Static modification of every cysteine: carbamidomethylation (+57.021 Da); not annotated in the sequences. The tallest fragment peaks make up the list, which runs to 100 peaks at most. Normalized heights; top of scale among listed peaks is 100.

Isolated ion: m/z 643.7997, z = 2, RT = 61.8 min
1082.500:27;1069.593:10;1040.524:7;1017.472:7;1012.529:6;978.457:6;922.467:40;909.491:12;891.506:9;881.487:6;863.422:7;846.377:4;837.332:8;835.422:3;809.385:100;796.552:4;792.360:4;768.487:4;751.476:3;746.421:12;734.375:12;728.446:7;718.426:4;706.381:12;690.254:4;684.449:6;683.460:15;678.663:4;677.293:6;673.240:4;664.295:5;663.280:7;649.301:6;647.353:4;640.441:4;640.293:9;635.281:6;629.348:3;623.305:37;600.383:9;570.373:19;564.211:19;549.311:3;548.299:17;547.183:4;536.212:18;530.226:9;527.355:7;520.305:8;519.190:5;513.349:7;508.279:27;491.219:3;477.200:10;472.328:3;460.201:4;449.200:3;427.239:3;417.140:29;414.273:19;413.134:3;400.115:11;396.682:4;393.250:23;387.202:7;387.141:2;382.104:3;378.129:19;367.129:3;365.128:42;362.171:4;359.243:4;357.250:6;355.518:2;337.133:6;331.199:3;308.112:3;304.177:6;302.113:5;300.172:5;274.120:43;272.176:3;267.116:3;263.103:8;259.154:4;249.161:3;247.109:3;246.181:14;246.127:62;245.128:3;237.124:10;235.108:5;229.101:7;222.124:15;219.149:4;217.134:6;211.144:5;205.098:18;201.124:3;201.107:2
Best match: GFCLWDDFVK, very strong, 99%
Formula: C61H83N13O16S; Monoisotopic mass: 1285.5801 Da; Mass error: +3.7 ppm; Matched intensity: 43%; Cleavages seen: 7 of 9; Protein match: Glucose-1-phosphatase-like (LOC113518005, A0A6J1WSS3); Species: Galleria mellonella; Stretches of unproven order: G1-F2, V9-K10
Explained peaks: 205.098 -> b2+; 246.181 -> y2+; 337.133 -> a3+; 362.171 -> internal DFV; 365.128 -> b3+; 378.129 -> internal DDF; 393.250 -> y3+; 396.682 -> y6-NH3++; 417.140 -> internal WDD; 460.201 -> b4-H2O+; 477.200 -> internal DDFV; 508.279 -> y4+; 530.226 -> internal LWDD; 564.211 -> internal WDDF; 623.305 -> y5+; 635.281 -> parent-NH3++; 664.295 -> b5+; 792.360 -> y6-NH3+; 809.385 -> y6+; 922.467 -> y7+; 1082.500 -> y8+

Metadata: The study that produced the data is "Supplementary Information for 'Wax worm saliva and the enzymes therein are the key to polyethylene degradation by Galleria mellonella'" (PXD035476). The sample was sourced from Galleria mellonella. Sample conditions: material: saliva; time: larva; medium: beeswax. The protease used was trypsin. The instrument used was Q Exactive HF.